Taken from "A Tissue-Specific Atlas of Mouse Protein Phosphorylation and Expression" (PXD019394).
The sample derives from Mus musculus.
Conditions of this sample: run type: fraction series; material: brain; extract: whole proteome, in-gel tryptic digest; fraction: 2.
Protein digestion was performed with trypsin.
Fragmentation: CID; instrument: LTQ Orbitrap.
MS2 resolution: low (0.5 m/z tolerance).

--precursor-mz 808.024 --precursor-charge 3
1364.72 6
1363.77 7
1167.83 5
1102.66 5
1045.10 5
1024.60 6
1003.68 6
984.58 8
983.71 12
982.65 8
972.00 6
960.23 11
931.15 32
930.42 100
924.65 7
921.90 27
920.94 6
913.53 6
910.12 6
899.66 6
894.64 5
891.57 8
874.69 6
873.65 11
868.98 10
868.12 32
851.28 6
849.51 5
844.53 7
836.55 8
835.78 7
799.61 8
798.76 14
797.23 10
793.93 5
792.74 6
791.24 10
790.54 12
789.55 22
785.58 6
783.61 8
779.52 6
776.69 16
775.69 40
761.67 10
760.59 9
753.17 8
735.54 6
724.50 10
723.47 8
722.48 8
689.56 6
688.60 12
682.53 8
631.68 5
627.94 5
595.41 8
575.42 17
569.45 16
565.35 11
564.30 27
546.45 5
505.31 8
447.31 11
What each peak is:
y5: 575.42
y6 +L: 688.60
y8 +NA: 873.65
y13++: 753.17
y17++: 930.42
b5: 564.30
b8 +PGA: 789.55
b13: 1363.77
b13++: 682.53
b14++ +W: 775.69
b16++ +NA: 868.12
b17++ +L: 924.65
b18++ +A: 960.23
b4-H2O: 447.31
b5-H2O: 546.45
b5 iso1: 565.35
y6 iso1: 689.56
b8 iso1: 790.54
y8 iso1: 874.69
b13 iso1: 1364.72
Best match: YGDEVPGAEMENAWNALANNEK (prob. 90%)
Chemical formula: C103H152N28O38S | Theoretical neutral mass: 2421.0543 Da | Backbone bonds with an ion: 8 of 21 | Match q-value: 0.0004 | Protein: Protein furry homolog (Fry, E9Q8I9) | Taxon: Mus musculus | Neutral mass: 2421.050 Da